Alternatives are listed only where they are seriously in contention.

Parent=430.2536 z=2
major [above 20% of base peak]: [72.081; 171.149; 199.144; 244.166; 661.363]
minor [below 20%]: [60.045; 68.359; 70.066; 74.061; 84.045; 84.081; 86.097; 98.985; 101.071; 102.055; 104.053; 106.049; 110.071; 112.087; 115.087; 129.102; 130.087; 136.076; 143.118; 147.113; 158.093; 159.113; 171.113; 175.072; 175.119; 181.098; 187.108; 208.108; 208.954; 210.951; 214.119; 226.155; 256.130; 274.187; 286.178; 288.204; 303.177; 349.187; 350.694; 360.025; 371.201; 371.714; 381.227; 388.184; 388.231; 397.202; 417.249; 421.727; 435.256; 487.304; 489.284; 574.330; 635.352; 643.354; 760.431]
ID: VVSSVNVR
Conf.: very strong, 99%
Matched intensity: 67%; Bond coverage: 7 of 7; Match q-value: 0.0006; Precursor neutral mass: 858.493 Da; Residues the ladder does not order: none
Fragment annotation: {"175.119": "y1", "274.187": "y2", "388.231": "y3", "487.304": "y4", "574.330": "y5", "661.363": "y6", "760.431": "y7", "199.144": "b2", "286.178": "b3", "158.093": "y1-NH3", "371.201": "y3-NH3", "643.354": "y6-H2O", "371.714": "y7-H2O 2+", "171.149": "a2", "159.113": "int VS-CO", "175.072": "int SS", "187.108": "int VS", "214.119": "int VN", "388.184": "int SSVN", "60.045": "S immonium", "72.081": "V immonium", "112.087": "R-NH3 immonium"}

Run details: Species listed for the study: Homo sapiens and Mus musculus. Protein cleavage by trypsin. Spectra were acquired on Q Exactive.